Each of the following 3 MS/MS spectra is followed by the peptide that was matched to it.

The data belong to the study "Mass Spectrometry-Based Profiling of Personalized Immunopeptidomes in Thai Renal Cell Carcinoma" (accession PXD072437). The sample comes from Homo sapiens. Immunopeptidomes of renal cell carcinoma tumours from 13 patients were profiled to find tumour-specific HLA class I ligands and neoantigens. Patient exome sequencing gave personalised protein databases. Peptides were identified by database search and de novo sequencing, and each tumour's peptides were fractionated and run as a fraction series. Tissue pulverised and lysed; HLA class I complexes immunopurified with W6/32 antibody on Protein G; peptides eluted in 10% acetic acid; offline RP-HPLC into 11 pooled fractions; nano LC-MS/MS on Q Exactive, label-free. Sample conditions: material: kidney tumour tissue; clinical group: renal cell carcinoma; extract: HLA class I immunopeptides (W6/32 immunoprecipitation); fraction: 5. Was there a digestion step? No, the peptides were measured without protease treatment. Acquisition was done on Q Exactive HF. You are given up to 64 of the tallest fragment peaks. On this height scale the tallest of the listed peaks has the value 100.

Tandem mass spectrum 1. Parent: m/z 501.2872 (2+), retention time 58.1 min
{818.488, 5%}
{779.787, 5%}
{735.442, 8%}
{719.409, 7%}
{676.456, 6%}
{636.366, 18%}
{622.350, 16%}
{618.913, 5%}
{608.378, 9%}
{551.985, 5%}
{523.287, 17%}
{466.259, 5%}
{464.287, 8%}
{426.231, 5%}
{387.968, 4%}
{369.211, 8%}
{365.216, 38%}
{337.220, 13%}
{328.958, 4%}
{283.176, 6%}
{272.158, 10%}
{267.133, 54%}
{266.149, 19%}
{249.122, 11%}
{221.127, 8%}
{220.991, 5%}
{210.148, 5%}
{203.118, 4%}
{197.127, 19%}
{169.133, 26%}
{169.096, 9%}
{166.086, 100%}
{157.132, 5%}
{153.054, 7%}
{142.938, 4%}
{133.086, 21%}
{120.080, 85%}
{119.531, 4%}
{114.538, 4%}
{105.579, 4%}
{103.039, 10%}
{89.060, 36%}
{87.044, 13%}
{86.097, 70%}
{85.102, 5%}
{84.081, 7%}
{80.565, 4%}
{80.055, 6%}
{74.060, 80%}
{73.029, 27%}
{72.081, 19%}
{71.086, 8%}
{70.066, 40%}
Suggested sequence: VPPAVTGITF
How sure: 95%
Theoretical neutral mass: 1000.5593 Da | From protein: Fructose-bisphosphate aldolase A (ALDOA, P04075) | Location: 261-270
Fragment annotation: 166.09 -> y1; 267.13 -> y2; 197.13 -> b2; 365.22 -> b4; 464.29 -> b5; 622.35 -> b7; 735.44 -> b8; 249.12 -> y2-H2O; 169.13 -> a2; 337.22 -> a4; 169.10 -> internal PA; 266.15 -> internal PPA; 272.16 -> internal AVT; 369.21 -> internal PAVT; 426.23 -> internal PAVTG; 523.29 -> internal PPAVTG; 70.07 -> Imm-P; 72.08 -> Imm-V; 74.06 -> Imm-T; 86.10 -> Imm-L/I; 120.08 -> Imm-F

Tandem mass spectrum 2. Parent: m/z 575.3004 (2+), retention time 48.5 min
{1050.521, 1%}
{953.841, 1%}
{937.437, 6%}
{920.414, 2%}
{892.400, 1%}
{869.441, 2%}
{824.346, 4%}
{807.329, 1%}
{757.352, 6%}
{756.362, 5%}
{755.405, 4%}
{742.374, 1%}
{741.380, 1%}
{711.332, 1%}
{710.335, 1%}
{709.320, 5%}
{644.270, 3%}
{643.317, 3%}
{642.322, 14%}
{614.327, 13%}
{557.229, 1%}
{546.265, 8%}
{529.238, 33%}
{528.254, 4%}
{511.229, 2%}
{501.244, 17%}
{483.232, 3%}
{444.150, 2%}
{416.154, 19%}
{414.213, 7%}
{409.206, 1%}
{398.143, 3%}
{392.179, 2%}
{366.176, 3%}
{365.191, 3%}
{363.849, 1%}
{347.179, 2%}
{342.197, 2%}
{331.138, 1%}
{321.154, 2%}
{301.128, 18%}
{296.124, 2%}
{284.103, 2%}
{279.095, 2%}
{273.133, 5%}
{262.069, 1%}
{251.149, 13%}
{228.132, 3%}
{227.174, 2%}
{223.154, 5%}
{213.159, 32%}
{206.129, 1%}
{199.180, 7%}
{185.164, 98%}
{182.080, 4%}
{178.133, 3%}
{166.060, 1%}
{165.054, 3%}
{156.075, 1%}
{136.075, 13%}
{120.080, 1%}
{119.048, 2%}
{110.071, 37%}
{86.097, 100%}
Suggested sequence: VLLDYHLNY
How sure: 99%
Theoretical neutral mass: 1148.5866 Da | From protein: Fragile X messenger ribonucleoprotein 1 (FMR1, Q06787) | Location: 415-423
Fragment annotation: 182.08 -> y1; 296.12 -> y2; 409.21 -> y3; 546.27 -> y4; 709.32 -> y5; 824.35 -> y6; 937.44 -> y7; 1050.52 -> y8; 213.16 -> b2; 279.10 -> y2-NH3; 392.18 -> y3-NH3; 528.25 -> y4-H2O; 529.24 -> y4-NH3; 807.33 -> y6-NH3; 920.41 -> y7-NH3; 185.16 -> a2; 199.18 -> internal LL-CO; 223.15 -> internal HL-CO; 227.17 -> internal LL; 228.13 -> internal LN; 251.15 -> internal HL; 273.13 -> internal YH-CO; 301.13 -> internal YH; 365.19 -> internal HLN; 414.21 -> internal YHL; 416.15 -> internal DYH; 86.10 -> Imm-L/I; 110.07 -> Imm-H; 136.08 -> Imm-Y

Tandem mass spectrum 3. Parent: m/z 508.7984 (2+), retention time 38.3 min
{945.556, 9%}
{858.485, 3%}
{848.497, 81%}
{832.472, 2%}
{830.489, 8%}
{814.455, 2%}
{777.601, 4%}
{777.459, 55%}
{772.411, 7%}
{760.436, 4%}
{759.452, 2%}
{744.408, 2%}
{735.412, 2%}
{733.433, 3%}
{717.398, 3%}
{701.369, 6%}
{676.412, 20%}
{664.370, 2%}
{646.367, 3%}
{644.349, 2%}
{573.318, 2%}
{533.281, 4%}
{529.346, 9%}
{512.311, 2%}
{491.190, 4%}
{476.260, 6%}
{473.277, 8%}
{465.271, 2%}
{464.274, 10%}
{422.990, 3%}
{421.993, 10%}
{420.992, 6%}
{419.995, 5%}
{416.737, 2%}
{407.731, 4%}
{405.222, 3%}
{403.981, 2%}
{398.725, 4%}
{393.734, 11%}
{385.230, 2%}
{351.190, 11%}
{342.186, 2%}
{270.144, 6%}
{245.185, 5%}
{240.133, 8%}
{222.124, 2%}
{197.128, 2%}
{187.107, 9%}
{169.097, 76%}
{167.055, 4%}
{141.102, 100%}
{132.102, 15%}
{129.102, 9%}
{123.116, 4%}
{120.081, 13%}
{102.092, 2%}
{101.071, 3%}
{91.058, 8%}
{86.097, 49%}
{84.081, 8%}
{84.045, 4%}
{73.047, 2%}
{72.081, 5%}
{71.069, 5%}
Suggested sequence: APATFRQLL
How sure: 99%
Theoretical neutral mass: 1015.5815 Da | From protein: N-acetyltransferase 8 (NAT8, Q9UHE5) | Location: 29-37
Fragment annotation: 132.10 -> y1; 245.19 -> y2; 529.35 -> y4; 676.41 -> y5; 777.46 -> y6; 848.50 -> y7; 945.56 -> y8; 473.28 -> y8++; 169.10 -> b2; 240.13 -> b3; 644.35 -> b6; 772.41 -> b7; 759.45 -> y6-H2O; 760.44 -> y6-NH3; 830.49 -> y7-H2O; 464.27 -> y8-H2O++; 222.12 -> b3-H2O; 141.10 -> a2; 744.41 -> a7; 270.14 -> internal PAT; 405.22 -> internal TFR; 476.26 -> internal ATFR; 533.28 -> internal TFRQ; 701.37 -> internal PATFRQ; 84.05 -> Imm-Q-NH3; 86.10 -> Imm-L/I; 101.07 -> Imm-Q; 120.08 -> Imm-F